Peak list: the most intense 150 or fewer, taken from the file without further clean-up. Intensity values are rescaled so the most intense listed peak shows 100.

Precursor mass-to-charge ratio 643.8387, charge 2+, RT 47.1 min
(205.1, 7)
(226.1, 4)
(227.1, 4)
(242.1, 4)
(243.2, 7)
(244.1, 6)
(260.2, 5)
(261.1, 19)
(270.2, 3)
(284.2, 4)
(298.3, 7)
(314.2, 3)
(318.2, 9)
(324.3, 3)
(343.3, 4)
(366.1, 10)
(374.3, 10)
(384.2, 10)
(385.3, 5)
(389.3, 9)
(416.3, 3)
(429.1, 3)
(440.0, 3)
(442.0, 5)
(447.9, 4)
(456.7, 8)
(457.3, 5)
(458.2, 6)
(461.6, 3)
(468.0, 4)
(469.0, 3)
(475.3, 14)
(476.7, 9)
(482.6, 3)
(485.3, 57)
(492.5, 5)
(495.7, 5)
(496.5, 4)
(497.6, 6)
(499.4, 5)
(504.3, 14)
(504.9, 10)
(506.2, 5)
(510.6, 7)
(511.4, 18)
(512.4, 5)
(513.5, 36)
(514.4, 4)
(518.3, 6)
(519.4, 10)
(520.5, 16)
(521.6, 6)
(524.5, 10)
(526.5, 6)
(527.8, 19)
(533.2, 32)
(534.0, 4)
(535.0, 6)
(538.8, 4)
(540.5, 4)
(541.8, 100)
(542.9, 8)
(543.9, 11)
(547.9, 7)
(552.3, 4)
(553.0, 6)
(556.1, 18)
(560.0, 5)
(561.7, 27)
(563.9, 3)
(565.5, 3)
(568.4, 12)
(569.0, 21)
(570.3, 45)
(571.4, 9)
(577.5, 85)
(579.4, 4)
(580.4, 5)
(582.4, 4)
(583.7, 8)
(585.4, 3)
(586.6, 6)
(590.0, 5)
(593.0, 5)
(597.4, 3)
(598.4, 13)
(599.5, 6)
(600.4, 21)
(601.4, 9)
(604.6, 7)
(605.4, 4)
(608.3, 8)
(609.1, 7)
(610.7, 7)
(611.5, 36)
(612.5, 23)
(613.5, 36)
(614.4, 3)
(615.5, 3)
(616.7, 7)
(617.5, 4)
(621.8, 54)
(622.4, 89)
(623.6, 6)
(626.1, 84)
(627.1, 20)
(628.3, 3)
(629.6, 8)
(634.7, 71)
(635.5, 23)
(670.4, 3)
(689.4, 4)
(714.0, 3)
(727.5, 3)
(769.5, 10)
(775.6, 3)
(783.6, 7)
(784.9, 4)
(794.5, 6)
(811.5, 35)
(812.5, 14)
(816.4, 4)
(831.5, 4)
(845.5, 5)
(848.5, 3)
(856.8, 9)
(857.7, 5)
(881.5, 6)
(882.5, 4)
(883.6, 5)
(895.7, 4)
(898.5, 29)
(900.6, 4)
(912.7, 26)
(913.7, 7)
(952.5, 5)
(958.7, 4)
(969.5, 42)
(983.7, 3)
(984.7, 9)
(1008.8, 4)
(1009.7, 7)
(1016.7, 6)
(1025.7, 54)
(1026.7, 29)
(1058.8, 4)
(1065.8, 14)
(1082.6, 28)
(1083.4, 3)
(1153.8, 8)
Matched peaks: 541.8 [b9++], 634.7 [prec-H2O++], 485.3 [b8++], 969.5 [b8], 898.5 [b7], 1082.6 [b9], 598.4 [b5], 543.9 [y9++], 769.5 [b6], 318.2 [y3], 389.3 [y4], 205.1 [y2], 518.3 [y5], 881.5 [b7-NH3], 599.5 [b5 isotope], 845.5 [y7], 580.4 [b5-H2O], 952.5 [b8-NH3], 689.4 [y6], 882.5 [b7-NH3 isotope], 1083.4 [b9 isotope]
Candidate sequences:
* AEQLRK(carb)EALGE	0.90
Modifications: carbamylation on K6
Matched intensity: 23%
Cleavages seen: 7 of 10
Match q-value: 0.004
Species: Bacillus subtilis
Order taken from the database: A1-E2, Q3-L4, G10-E11

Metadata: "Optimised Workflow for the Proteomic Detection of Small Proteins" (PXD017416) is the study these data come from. The sample comes from Bacillus subtilis subsp. subtilis str. 168. Enzymatic digestion was performed using trypsin. The fragments were produced by CID. Fragment m/z values are accurate only to about 0.5.